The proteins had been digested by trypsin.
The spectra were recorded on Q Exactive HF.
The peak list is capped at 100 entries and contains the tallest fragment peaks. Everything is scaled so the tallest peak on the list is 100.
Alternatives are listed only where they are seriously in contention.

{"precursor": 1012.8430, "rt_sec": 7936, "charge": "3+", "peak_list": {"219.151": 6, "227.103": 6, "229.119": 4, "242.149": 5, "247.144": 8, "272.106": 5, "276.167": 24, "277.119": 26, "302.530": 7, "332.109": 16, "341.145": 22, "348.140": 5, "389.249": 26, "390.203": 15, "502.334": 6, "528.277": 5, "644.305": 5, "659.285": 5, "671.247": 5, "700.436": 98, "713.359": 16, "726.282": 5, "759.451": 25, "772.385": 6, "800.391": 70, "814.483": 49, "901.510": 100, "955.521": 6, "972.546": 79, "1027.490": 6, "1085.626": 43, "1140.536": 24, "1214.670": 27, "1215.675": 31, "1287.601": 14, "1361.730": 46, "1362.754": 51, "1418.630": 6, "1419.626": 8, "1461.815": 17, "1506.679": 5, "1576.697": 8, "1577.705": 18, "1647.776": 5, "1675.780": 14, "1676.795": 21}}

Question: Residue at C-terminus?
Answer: R, that is, arginine.

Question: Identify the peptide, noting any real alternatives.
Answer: {"RLEENASPENFMSAVFELASNPTLLTR": "99%"}

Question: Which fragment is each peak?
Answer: 219.151: VF-CO internal; 227.103: PE internal; 247.144: VF internal; 276.167: y2; 277.119: FE internal; 341.145: PEN internal; 389.249: y3; 390.203: FEL internal; 502.334: y4; 528.277: b4; 644.305: b11++; 700.436: y6; 713.359: b6; 800.391: b7; 814.483: y7; 901.510: y8; 955.521: y9-NH3; 972.546: y9; 1085.626: y10; 1140.536: b10; 1214.670: y11; 1215.675: y11 iso1; 1287.601: b11; 1361.730: y12; 1418.630: b12; 1419.626: b12 iso1; 1576.697: b14; 1647.776: a15; 1675.780: b15; 1676.795: b15 iso1

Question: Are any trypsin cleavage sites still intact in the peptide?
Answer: Cleavage was missed after R1, for a total of 1.

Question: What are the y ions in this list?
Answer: y2, y3, y4, y6, y7, y8, y9, y10, y11 and y12.

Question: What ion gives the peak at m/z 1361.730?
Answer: Ion y12 is the peak at m/z 1361.730: the last 12 residues (FELASNPTLLTR), charge 1+.

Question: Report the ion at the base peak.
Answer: Ion: y8. m/z: 901.510. Corresponds to the last 8 residues (SNPTLLTR), charge 1+.